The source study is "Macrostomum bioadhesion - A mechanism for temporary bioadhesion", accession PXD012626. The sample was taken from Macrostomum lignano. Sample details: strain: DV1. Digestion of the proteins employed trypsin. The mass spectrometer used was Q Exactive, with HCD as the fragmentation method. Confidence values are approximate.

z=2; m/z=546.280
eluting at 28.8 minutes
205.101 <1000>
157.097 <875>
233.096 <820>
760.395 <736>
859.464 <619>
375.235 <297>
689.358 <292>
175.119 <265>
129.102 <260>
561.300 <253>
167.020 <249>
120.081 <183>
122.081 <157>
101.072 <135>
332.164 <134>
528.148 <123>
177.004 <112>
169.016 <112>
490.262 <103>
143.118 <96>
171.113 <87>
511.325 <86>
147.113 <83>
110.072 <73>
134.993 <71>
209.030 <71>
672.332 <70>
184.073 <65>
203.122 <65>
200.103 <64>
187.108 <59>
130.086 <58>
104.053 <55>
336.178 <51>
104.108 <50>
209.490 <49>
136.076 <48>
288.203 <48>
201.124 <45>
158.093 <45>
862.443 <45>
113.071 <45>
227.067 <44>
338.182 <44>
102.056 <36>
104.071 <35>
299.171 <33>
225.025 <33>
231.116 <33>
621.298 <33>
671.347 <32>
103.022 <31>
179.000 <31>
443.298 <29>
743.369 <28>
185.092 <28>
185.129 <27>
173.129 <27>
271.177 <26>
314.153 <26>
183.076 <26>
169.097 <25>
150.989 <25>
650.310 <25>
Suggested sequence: TMVAQADSLR
Certainty: 99%
Not ruled out: nothing close
Formula: C44H78N14O16S | Intensity explained: 62% | Cleavages seen: 8 of 9 | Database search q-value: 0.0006 | Residues the ladder does not order: T1-M2
Annotation:
m/z 175.119: y1
m/z 288.203: y2
m/z 375.235: y3
m/z 490.262: y4
m/z 561.300: y5
m/z 689.358: y6
m/z 760.395: y7
m/z 859.464: y8
m/z 233.096: b2
m/z 332.164: b3
m/z 158.093: y1-NH3
m/z 271.177: y2-NH3
m/z 671.347: y6-H2O
m/z 672.332: y6-NH3
m/z 336.178: y6-H2O(2+)
m/z 743.369: y7-NH3
m/z 314.153: b3-H2O
m/z 205.101: a2
m/z 143.118: int(VA-CO)
m/z 171.113: int(VA)
m/z 173.129: int(SL-CO)
m/z 200.103: int(AQ)
m/z 201.124: int(SL)
m/z 203.122: int(MV-CO)
m/z 231.116: int(MV)
m/z 299.171: int(VAQ)
m/z 101.072: imm(Q)
m/z 104.053: imm(M)